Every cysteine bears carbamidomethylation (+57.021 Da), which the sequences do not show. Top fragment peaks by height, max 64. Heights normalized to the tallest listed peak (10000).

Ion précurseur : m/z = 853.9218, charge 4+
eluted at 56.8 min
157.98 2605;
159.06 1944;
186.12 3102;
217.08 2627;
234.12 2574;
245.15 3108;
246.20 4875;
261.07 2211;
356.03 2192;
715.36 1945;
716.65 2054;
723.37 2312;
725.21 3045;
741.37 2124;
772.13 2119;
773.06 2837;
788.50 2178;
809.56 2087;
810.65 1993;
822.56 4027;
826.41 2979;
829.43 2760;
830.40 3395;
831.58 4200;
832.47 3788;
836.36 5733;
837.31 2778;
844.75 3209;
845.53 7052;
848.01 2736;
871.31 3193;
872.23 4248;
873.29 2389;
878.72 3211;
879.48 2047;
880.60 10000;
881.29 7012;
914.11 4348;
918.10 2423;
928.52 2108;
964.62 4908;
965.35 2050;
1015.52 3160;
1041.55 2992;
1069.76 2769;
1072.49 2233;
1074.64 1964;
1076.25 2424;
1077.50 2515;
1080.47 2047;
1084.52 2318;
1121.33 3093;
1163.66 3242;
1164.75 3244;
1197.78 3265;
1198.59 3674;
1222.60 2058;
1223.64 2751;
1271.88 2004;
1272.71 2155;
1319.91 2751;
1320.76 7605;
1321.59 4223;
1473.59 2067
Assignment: NAADSVSEPSESTGPIIVKDDVEPPRVMMDVK - 0.90
Modifications: none
Precursor mass error: +1.3 ppm
Explained intensity: 20%
Bond coverage: 10 of 31
Species: Homo sapiens
Precursor neutral mass: 3411.658 Da
Order not shown by the fragments: N1-A2, A3-E8, S10-E11, S12-T13, I17-E23, P24-D30, V31-K32
Annotated peaks: 880.60 y24^3; 246.20 y2; 1163.66 y21^2; 871.31 b9; 186.12 b2; 1041.55 y18^2; 1069.76 y19^2; 157.98 a2; 1072.49 y9; 772.13 b16^2; 1271.88 y23^2; 715.36 b15^2

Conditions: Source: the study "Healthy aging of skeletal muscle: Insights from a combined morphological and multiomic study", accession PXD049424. The sample derives from Homo sapiens. Sample conditions: material: skeletal muscle biopsy; clinical group: healthy (no neuromuscular disorder); extract: whole tissue protein lysate, tryptic digest. Cleavage enzyme: trypsin. Instrument and fragmentation method: Orbitrap Fusion Lumos, HCD. Expect fragment mass errors of up to 0.5 m/z.